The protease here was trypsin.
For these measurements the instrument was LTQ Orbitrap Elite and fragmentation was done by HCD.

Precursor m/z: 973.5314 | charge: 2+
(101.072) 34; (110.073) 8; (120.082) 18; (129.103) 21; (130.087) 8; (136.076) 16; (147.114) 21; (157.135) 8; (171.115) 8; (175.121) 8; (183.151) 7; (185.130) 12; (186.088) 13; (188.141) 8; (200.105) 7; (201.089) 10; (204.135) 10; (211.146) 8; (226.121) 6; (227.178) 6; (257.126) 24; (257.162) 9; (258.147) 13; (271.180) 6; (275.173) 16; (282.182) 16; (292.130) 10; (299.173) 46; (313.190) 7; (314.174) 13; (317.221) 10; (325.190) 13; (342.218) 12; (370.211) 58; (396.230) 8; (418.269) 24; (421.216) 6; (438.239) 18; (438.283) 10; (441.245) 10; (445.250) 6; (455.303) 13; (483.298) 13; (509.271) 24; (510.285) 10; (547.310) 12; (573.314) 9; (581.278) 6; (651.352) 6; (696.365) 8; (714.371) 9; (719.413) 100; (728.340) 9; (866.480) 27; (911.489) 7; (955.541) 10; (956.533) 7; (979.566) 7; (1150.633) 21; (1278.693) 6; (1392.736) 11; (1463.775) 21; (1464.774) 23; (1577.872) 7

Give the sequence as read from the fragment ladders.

The precursor at m/z 973.5314, charge 2+, has a neutral mass of 1945.048 Da.

The y series goes from the C-terminus, and its starting value is water plus a proton (19.018):
y1 147.114: +128.096 = K
y2 275.173: +128.059 = Q
y3 438.239: +163.066 = Y
y4 509.271: +71.032 = A
y6 719.413: +210.142 = possibly L/I + P (order not shown)
y7 866.480: +147.067 = F
y8 979.566: +113.086 = L/I
y10 1150.633: +171.067 = possibly G + N (order not shown)
y11 1278.693: +128.060 = Q
y12 1392.736: +114.043 = N
y13 1463.775: +71.039 = A
End of the y ladder to MH+: 482.28 = residues not identified by this step

From a start of one proton (1.007), the b ions read from the N-terminal end:
b2 171.115: +170.108 = possibly A + V, or G + L/I (order not shown)
b3 299.173: +128.058 = Q
b4 370.211: +71.038 = A
b5 483.298: +113.087 = L/I

That gives (170.108 Da)QALANQ(171.067 Da)LF(210.142 Da)AYQK; these steps do not settle the rest. L = Leu or Ile.

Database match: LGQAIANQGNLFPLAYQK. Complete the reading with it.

170.108 = LG (calculated 170.106)
171.067 = GN (calculated 171.064)
210.142 = PL (calculated 210.137)
Total: 1945.042 Da calculated, 1945.048 Da from the precursor.

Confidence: 99%
Peak annotations:
mz,ion
147.114,y(1) +K
275.173,y(2) +Q
438.239,y(3) +Y
509.271,y(4) +A
719.413,y(6) +PL
866.480,y(7) +F
979.566,y(8) +L
547.310,y(9) 2+ +N
1150.633,y(10) +G
1278.693,y(11) +Q
1392.736,y(12) +N
1463.775,y(13) +A
171.115,b(2) +LG
299.173,b(3) +Q
370.211,b(4) +A
483.298,b(5) +I
129.103,y(1)-H2O
130.087,y(1)-NH3
257.162,y(2)-H2O
258.147,y(2)-NH3
651.352,b(7)-NH3
271.180,a(3)
342.218,a(4)
455.303,a(5)
157.135,int AI-CO
183.151,int PL-CO
185.130,int AI
186.088,int GQ
200.105,int QA
211.146,int PL
257.126,int GQA
282.182,int PLA
292.130,int YQ
313.190,int QAI
445.250,int PLAY
101.072,imm. Q
120.082,imm. F
136.076,imm. Y
1464.774,y(13) M+1